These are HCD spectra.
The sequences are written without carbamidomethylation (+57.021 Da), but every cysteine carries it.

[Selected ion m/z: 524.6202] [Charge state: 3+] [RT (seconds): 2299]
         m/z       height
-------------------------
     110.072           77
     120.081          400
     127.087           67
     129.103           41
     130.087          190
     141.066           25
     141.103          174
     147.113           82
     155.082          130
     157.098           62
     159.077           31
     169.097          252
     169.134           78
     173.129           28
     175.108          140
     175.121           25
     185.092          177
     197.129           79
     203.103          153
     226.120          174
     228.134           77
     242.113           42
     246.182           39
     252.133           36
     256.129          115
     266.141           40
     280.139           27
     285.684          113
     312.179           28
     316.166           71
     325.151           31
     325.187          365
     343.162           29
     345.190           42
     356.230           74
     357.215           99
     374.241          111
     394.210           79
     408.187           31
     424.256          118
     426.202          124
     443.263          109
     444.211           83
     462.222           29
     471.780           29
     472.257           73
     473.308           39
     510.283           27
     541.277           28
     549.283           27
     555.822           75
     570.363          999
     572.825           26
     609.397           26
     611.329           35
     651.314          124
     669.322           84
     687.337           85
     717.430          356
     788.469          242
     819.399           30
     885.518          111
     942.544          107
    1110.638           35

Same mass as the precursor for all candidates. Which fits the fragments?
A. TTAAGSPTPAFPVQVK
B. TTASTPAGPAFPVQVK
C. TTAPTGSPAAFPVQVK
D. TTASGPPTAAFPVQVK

B - TTASTPAGPAFPVQVK.

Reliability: 0.99
Peaks accounted for:
y1	147.113
y2	246.182
y3	374.241
y4	473.308
y5	570.363
y5^2	285.684
y6	717.430
y7	788.469
y8	885.518
y8^2	443.263
y9	942.544
y9^2	471.780
y11	1110.638
y11^2	555.822
b2	203.103
b5	462.222
b8	687.337
y1-18	129.103
y1-17	130.087
y3-18	356.230
y3-17	357.215
b2-18	185.092
b3-18	256.129
b4-18	343.162
b5-18	444.211
b8-18	669.322
a2	175.108
internal GP-28	127.087
internal AS-18	141.066
internal PA-28	141.103
internal GP	155.082
internal AS	159.077
internal PA	169.097
internal PV-28	169.134
internal PV	197.129
internal PAG	226.120
internal VQ	228.134
internal PAF	316.166
internal PVQ	325.187
internal PAGPA	394.210
internal PVQV	424.256
internal FPVQ	472.257
internal PAGPAF	541.277
Imm-F	120.081